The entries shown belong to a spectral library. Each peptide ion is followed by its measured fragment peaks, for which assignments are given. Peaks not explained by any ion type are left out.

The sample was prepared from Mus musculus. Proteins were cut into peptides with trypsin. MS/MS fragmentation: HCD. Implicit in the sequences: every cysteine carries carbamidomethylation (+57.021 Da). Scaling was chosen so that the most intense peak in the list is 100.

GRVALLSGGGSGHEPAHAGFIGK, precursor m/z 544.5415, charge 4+
- 110.072|54 (H immonium)
- 117.066|6 (internal SG-CO)
- 120.081|18 (F immonium)
- 129.102|27 (y_1-H2O)
- 130.086|17 (y_1-NH3)
- 145.061|7 (internal SG)
- 147.113|20 (y_1)
- 186.124|9 (y_2-H2O)
- 195.088|7 (internal GH)
- 197.104|7 (b_2-NH3)
- 204.134|31 (y_2)
- 214.130|7 (b_2)
- 267.108|6 (internal HE)
- 276.134|6 (internal AGF)
- 296.172|5 (b_3-NH3)
- 313.199|4 (b_3)
- 317.218|17 (y_3)
- 324.130|5 (internal GHE)
- 356.240|8 (a_4)
- 365.206|4 (y_7²⁺)
- 384.235|30 (b_4)
- 469.325|45 (a_5)
- 497.320|100 (b_5)
- 521.308|11 (y_5)
- 581.282|6 (internal PAHAGF)
- 582.409|25 (a_6)
- 592.346|15 (y_6)
- 610.404|33 (b_6)
- 639.831|4 (b_14²⁺)
- 697.436|4 (b_7)
- 723.876|5 (b_16²⁺)
- 729.404|6 (y_7)
- 739.860|6 (y_16²⁺)
- 740.363|6 (y_16²⁺ isotope)
- 783.376|6 (y_17²⁺)
- 783.877|6 (y_17²⁺ isotope)
- 897.494|23 (y_9)
How sure: very high

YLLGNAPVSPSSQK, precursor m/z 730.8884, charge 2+
- 129.103|54 (y_1-H2O)
- 130.086|14 (y_1-NH3)
- 136.076|93 (Y immonium)
- 147.113|37 (y_1)
- 157.097|8 (internal SP-CO)
- 171.113|8 (internal LG)
- 172.072|5 (internal GN)
- 185.092|7 (internal SP)
- 216.099|4 (internal SQ)
- 243.109|14 (internal GNA)
- 249.160|100 (a_2)
- 275.173|5 (y_2)
- 277.155|57 (b_2)
- 284.161|14 (internal PVS)
- 285.156|17 (internal LGN)
- 356.193|14 (internal LGNA)
- 362.202|6 (y_3)
- 400.183|5 (internal PSSQ)
- 415.225|7 (y_8²⁺)
- 528.278|5 (y_5-H2O)
- 529.263|5 (y_5-NH3)
- 546.288|67 (y_5)
- 633.320|42 (y_6)
- 829.441|77 (y_8)
- 900.478|17 (y_9)
- 1071.548|23 (y_11)
- 1184.620|4 (y_12)
How sure: very high

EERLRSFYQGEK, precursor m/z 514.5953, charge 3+
- 101.071|16 (Q immonium)
- 102.055|35 (a_1)
- 120.081|40 (F immonium)
- 129.102|100 (y_1-H2O)
- 130.086|87 (y_1-NH3)
- 136.076|59 (Y immonium)
- 147.113|65 (y_1)
- 159.076|6 (internal GE-CO)
- 187.071|9 (internal GE)
- 241.082|6 (b_2-H2O)
- 258.145|15 (y_2-H2O)
- 292.129|7 (internal YQ)
- 333.176|12 (y_3)
- 342.693|9 (b_5²⁺)
- 415.193|6 (b_3)
- 444.208|7 (y_4-NH3)
- 459.743|13 (b_7²⁺)
- 471.580|7 (y_11³⁺)
- 508.591|12 (parent-H2O³⁺)
- 541.275|22 (b_8²⁺)
- 555.296|8 (y_9-H2O²⁺)
- 605.304|18 (b_9²⁺)
- 624.299|6 (y_5)
- 624.808|9 (b_10-H2O²⁺)
- 625.301|12 (b_10-NH3²⁺)
- 633.814|39 (b_10²⁺)
- 689.330|6 (b_11-H2O²⁺)
- 689.825|8 (b_11-NH3²⁺)
- 698.336|35 (b_11²⁺)
- 754.380|6 (b_6-NH3)
- 901.452|16 (b_7-NH3)
- 1064.517|8 (b_8-NH3)
How sure: very high

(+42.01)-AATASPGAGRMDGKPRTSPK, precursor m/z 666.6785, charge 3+
- 114.055|9 (b_1)
- 127.087|5 (internal PG-CO)
- 129.102|20 (y_1-H2O)
- 130.087|4 (y_1-NH3)
- 145.097|20 (internal AT-CO)
- 147.113|8 (y_1)
- 155.082|17 (internal PG)
- 157.097|5 (a_2)
- 159.076|4 (internal AS)
- 173.092|14 (internal AT)
- 185.092|34 (b_2)
- 226.119|9 (internal PGA)
- 226.155|3 (y_2-H2O)
- 242.113|9 (internal SPG)
- 244.166|6 (y_2)
- 258.145|6 (a_3)
- 260.124|6 (internal TAS)
- 268.129|65 (b_3-H2O)
- 286.140|20 (b_3)
- 313.151|5 (internal ASPG)
- 339.166|39 (b_4-H2O)
- 357.177|8 (b_4)
- 426.198|3 (b_5-H2O)
- 435.761|7 (y_8²⁺)
- 668.372|4 (y_6-NH3)
- 685.399|12 (y_6)
- 729.386|16 (y_14²⁺)
- 768.905|10 (y_15-H2O²⁺)
- 769.401|20 (y_15-NH3²⁺)
- 777.912|100 (y_15²⁺)
- 812.423|10 (y_16-H2O²⁺)
- 812.917|13 (y_16-NH3²⁺)
- 821.428|73 (y_16²⁺)
- 847.941|12 (y_17-H2O²⁺)
- 853.490|4 (y_8-NH3)
- 856.947|57 (y_17²⁺)
- 870.515|32 (y_8)
- 898.466|4 (y_18-H2O²⁺)
- 898.963|7 (y_18-NH3²⁺)
- 907.471|27 (y_18²⁺)
- 942.988|6 (y_19²⁺)
- 1116.583|3 (y_10)
How sure: very high

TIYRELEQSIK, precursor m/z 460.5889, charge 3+
- 101.071|20 (Q immonium)
- 102.055|3 (E immonium)
- 129.102|39 (y_1-H2O)
- 130.086|36 (y_1-NH3)
- 136.076|8 (Y immonium)
- 147.113|38 (y_1)
- 187.144|100 (a_2)
- 215.139|6 (b_2)
- 260.197|6 (y_2)
- 347.229|6 (y_3)
- 449.214|4 (internal YRE)
- 458.260|3 (y_4-NH3)
- 475.288|3 (y_4)
- 534.304|3 (b_4)
- 562.298|5 (internal IYRE)
- 574.308|2 (y_9-H2O²⁺)
- 574.803|2 (y_9-NH3²⁺)
- 583.314|24 (y_9²⁺)
- 604.330|3 (y_5)
- 639.855|4 (y_10²⁺)
- 663.344|4 (b_5)
How sure: very high